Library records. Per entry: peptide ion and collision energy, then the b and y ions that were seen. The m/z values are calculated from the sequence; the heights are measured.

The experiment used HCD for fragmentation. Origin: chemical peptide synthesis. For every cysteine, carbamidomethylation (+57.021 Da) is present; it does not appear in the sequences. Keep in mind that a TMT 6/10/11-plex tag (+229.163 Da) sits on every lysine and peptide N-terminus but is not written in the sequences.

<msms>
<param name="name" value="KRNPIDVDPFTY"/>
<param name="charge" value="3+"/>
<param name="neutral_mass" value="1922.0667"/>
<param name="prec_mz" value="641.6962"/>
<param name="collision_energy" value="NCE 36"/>
<mz>182.081 283.129 372.268 429.290 534.358 591.872 698.919 747.446 820.980</mz>
<h>11 10 1 2 2 34 100 13 8</h>
<annotation>"y(1)" "y(2)" "b(2)++" "b(3)++" "b(5)++" "b(6)++" "b(8)++" "b(9)++" "b(10)++"</annotation>
</msms>

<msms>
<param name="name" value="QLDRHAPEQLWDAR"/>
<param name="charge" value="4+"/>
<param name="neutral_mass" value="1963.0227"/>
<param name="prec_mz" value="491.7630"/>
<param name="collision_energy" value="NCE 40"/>
<mz>175.119 246.156 293.838 317.517 349.868 358.229 361.183 371.724 392.882 440.254 471.313 475.772 524.298 547.262 586.340 588.820 652.849 660.346 709.391 742.441 788.405 879.500 917.448 950.537 1176.632</mz>
<h>36 100 5 3 2 10 27 20 4 35 4 53 9 34 17 46 21 17 1 9 4 2 1 3 2</h>
<annotation>"y(1)" "y(2)" "b(5)+++" "b(6)+++" "b(7)+++" "b(1)" "y(3)" "b(4)++" "b(8)+++" "b(5)++" "b(2)" "b(6)++" "b(7)++" "y(4)" "b(3)" "b(8)++" "b(9)++" "y(5)" "b(10)++" "b(4)" "y(6)" "b(5)" "y(7)" "b(6)" "b(8)"</annotation>
</msms>

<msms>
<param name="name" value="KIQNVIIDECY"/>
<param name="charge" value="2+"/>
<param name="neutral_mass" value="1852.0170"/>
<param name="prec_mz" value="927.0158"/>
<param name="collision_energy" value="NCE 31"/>
<mz>182.081 342.112 471.154 521.345 577.887 586.181 587.428 634.429 691.942 699.265 700.512 756.464 812.349 828.571 836.479 942.614 1041.682 1154.766 1267.850 1382.877 1511.920</mz>
<h>2 21 2 81 98 1 10 45 100 3 6 43 1 6 15 14 24 25 11 14 9</h>
<annotation>"y(1)" "y(2)" "y(3)" "b(5)++" "b(6)++" "y(4)" "b(1)" "b(7)++" "b(8)++" "y(5)" "b(2)" "b(9)++" "y(6)" "b(3)" "b(10)++" "b(4)" "b(5)" "b(6)" "b(7)" "b(8)" "b(9)"</annotation>
</msms>

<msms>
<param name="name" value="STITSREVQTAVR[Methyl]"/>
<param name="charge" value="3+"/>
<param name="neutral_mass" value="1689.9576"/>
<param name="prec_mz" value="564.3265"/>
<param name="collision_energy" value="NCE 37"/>
<mz>189.135 288.203 317.202 359.240 418.250 438.261 460.288 486.783 502.782 530.299 531.334 552.317 580.823 588.346 616.346 632.382 637.365 666.870 687.415 687.889 702.388 719.414 751.922 816.457 1332.732</mz>
<h>100 5 11 13 24 20 26 11 13 19 38 25 12 44 21 25 19 39 25 15 75 23 34 26 6</h>
<annotation>"y(1)" "y(2)" "b(1)" "y(3)" "b(2)" "b(6)++" "y(4)" "y(8)++" "b(7)++" "y(9)++" "b(3)" "b(8)++" "y(10)++" "y(5)" "b(9)++" "b(4)" "y(11)++" "b(10)++" "y(6)" "y(12)++" "b(11)++" "b(5)" "b(12)++" "y(7)" "b(10)"</annotation>
</msms>

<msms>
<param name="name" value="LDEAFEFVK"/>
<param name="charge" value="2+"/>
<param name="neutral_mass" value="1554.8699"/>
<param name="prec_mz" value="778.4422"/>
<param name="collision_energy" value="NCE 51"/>
<mz>343.254 376.276 458.281 475.344 587.324 622.413 658.361 751.455 805.429 934.472</mz>
<h>28 28 100 9 64 5 36 2 15 10</h>
<annotation>"b(1)" "y(1)" "b(2)" "y(2)" "b(3)" "y(3)" "b(4)" "y(4)" "b(5)" "b(6)"</annotation>
</msms>

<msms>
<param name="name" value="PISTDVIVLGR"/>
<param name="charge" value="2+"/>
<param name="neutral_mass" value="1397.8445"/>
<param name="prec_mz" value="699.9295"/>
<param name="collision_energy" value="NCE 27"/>
<mz>232.140 345.224 440.307 444.293 527.339 557.377 656.445 743.414 771.472 842.482 872.520 955.566 959.552 1054.635 1072.636 1167.719</mz>
<h>11 11 42 5 11 5 100 89 5 21 5 26 21 16 5 5</h>
<annotation>"y(2)" "y(3)" "b(2)" "y(4)" "b(3)" "y(5)" "y(6)" "b(5)" "y(7)" "b(6)" "y(8)" "b(7)" "y(9)" "b(8)" "y(10)" "b(9)"</annotation>
</msms>

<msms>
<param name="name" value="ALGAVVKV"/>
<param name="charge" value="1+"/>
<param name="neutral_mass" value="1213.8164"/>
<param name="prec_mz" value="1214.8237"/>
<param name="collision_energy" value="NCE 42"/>
<mz>301.207 414.291 471.313 475.344 542.350 574.413 641.418 673.481 740.487 744.518 801.540 914.624 1097.745</mz>
<h>50 24 67 23 100 14 39 5 9 2 3 2 1</h>
<annotation>"b(1)" "b(2)" "b(3)" "y(2)" "b(4)" "y(3)" "b(5)" "y(4)" "b(6)" "y(5)" "y(6)" "y(7)" "b(7)"</annotation>
</msms>